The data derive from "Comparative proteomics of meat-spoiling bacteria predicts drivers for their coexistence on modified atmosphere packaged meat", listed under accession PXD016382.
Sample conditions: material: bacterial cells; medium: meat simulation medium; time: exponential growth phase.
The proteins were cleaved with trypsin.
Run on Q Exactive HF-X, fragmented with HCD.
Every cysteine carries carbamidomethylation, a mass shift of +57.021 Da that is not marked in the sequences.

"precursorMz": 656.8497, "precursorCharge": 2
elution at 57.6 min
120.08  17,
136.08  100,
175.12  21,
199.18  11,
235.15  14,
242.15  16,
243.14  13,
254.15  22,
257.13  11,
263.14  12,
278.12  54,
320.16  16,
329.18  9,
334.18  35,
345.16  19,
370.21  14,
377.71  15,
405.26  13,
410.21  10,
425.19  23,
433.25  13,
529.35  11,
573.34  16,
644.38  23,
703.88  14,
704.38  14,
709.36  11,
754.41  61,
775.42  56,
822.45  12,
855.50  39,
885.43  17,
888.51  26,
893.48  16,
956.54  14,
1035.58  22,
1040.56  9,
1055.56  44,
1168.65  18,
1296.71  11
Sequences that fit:
1) YNFIMAGLVER	99%
Formula: C60H93N15O16S | Calculated monoisotopic mass: 1311.6645 Da | Mass error: +15.5 ppm | Backbone bonds with an ion: 6 of 10 | From protein: Cysteine desulfurase (CKN69_11450, A0A2R8A114) | Location: 97-107 | Species: Carnobacterium divergens | Order not fixed by the main ion series: Y1-N2, G7-E10
Fragment annotation:
120.08  17 [immonium F],
136.08  100 [immonium Y],
175.12  21 [y1+],
199.18  11 [?],
235.15  14 [?],
242.15  16 [int AGL],
243.14  13 [?],
254.15  22 [?],
257.13  11 [?],
263.14  12 [?],
278.12  54 [b2+],
320.16  16 [?],
329.18  9 [?],
334.18  35 [?],
345.16  19 [?],
370.21  14 [?],
377.71  15 [?],
405.26  13 [?],
410.21  10 [?],
425.19  23 [b3+],
433.25  13 [?],
529.35  11 [?],
573.34  16 [y5+],
644.38  23 [y6+],
703.88  14 [?],
704.38  14 [?],
709.36  11 [?],
754.41  61 [?],
775.42  56 [y7+],
822.45  12 [?],
855.50  39 [?],
885.43  17 [?],
888.51  26 [y8+],
893.48  16 [?],
956.54  14 [?],
1035.58  22 [y9+],
1040.56  9 [?],
1055.56  44 [?],
1168.65  18 [?],
1296.71  11 [?]
Looks chimeric with: IGYVIQQIGLMPHMTIR (3+, m/z 657.37): b3+ 334.18, b4+ 433.25, y6+ 754.41, y9+ 1055.56, y10+ 1168.65, y11+ 1296.71